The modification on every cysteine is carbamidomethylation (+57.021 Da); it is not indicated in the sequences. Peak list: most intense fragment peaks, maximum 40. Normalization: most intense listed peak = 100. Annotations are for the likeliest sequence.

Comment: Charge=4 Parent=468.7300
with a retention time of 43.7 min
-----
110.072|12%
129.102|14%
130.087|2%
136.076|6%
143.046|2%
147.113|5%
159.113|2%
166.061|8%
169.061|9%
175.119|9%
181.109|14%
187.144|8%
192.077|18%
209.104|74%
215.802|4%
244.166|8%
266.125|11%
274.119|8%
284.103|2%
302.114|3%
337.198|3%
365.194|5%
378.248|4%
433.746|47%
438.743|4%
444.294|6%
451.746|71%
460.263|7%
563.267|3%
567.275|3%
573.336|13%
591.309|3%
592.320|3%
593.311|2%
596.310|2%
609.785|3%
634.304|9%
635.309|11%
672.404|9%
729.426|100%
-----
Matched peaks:
147.11 y1
244.17 y2
129.10 y1-H2O
130.09 y1-NH3
187.14 a2
110.07 imm. H
136.08 imm. Y
Matches:
1. TLKEACDQHGPDIYPK (toss-up)

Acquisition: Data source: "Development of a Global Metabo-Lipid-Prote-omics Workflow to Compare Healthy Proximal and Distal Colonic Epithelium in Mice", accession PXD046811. Material from Mus musculus was analysed. Conditions of this sample: genotype: wild type; health: healthy. Digestion of the proteins employed trypsin. Fragment spectra were generated by HCD and measured on Q Exactive HF-X.